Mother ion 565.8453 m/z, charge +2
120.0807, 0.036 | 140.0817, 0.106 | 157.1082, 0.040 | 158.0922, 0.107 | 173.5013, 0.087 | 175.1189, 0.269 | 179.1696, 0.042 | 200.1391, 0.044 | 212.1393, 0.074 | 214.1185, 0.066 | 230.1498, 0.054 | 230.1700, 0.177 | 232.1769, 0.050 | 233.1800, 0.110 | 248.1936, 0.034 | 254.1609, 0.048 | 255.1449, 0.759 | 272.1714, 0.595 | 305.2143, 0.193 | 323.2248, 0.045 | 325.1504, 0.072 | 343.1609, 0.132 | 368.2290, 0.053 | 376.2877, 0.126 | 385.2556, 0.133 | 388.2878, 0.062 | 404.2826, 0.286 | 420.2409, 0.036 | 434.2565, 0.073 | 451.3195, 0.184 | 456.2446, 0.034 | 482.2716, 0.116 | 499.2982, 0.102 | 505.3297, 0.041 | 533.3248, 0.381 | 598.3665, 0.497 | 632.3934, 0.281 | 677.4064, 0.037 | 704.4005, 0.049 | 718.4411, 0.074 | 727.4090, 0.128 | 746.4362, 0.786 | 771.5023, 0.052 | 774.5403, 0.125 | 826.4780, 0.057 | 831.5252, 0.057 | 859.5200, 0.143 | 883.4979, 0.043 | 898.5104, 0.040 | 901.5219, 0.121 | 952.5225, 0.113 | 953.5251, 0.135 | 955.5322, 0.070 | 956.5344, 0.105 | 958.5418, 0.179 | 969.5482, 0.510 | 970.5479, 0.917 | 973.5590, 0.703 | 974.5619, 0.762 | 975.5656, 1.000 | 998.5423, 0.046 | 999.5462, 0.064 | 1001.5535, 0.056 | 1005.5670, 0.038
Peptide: [TMTpro]-VEVNIPR
How sure: 0.99
Modifications: a TMTpro tag on the N-terminus; Theoretical neutral mass: 1129.6780 Da; Matched intensity: 46%; Bond coverage: 6 of 6; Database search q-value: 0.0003; Protein: Protein pelota homolog (Pelo, Q5XIP1); Protein positions: 163-169; Taxon: Rattus norvegicus
Explained peaks: y1-H2O 157.1082, y1-NH3 158.0922, y1 175.1189, VN internal 214.1185, y2-H2O 254.1609, y2-NH3 255.1449, y2 272.1714, cleaved tag 305.2143, EVN-H2O internal 325.1504, EVN internal 343.1609, y3-NH3 368.2290, a1 376.2877, y3 385.2556, b1 404.2826, EVNI internal 456.2446, y4-NH3 482.2716, y4 499.2982, a2 505.3297, b2 533.3248, y5 598.3665, b3 632.3934, a4 718.4411, y6 727.4090, b4 746.4362, a5 831.5252, b5 859.5200

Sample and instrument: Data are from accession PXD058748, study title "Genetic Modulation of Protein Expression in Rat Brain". Organism of origin: Rattus norvegicus. The sample: material: whole brain. Proteolytic enzyme: trypsin. Instrument: Orbitrap Fusion (fragmentation by HCD).